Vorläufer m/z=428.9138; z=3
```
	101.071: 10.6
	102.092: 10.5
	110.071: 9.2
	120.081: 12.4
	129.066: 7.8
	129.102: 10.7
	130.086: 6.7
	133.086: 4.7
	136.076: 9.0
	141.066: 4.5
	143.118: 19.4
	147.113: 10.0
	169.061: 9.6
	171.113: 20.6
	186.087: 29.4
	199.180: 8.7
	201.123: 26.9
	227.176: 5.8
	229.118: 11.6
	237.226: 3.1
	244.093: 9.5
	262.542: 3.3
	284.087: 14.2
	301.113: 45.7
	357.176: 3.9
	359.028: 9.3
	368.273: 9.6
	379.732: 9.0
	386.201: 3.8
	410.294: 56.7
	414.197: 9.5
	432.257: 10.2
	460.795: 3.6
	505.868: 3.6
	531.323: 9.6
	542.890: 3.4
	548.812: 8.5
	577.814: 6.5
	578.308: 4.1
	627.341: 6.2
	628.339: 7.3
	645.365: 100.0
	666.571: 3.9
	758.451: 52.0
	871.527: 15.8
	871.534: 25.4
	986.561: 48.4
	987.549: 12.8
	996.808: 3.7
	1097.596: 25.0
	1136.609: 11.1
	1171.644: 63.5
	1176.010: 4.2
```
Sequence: LGQDLINVREK
Confidence: almost certain
Modified residues: none; Formula: C55H97N17O18; Calculated monoisotopic mass: 1283.7197 Da; Precursor neutral mass: 1283.720 Da; Residues the ladder does not order: R9-E10
Peak assignments:
645.365  y5
1171.644  y10
758.451  y6
986.561  y8
301.113  internal GQD
186.087  internal GQ
201.123  internal DL-CO
871.534  y7
1097.596  y9-NH3
171.113  b2
143.118  a2
229.118  internal DL
129.102  y1-H2O
101.071  Q immonium
432.257  y3
147.113  y1
531.323  y4
244.093  internal QD
414.197  b4
379.732  y6++
199.180  internal LI-CO
548.812  y9-H2O++
628.339  y5-NH3
130.086  y1-NH3
577.814  y10-NH3++
227.176  internal LI
357.176  internal QDL
386.201  a4

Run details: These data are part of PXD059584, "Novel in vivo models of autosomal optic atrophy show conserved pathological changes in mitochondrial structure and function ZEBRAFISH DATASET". The sample was prepared from Danio rerio. The study tests how loss of Opa1, the gene behind autosomal optic atrophy, affects mitochondrial proteins in vivo, using zebrafish opa1 crispant larvae. Heads of opa1 crispant and buffer-injected control larvae at about 123 hours post fertilisation were compared by label-free proteomics. Protein cleavage by trypsin. Instrument for these spectra: Q Exactive. Processing: isotope clusters collapsed and converted to charge 1; other peaks left as measured.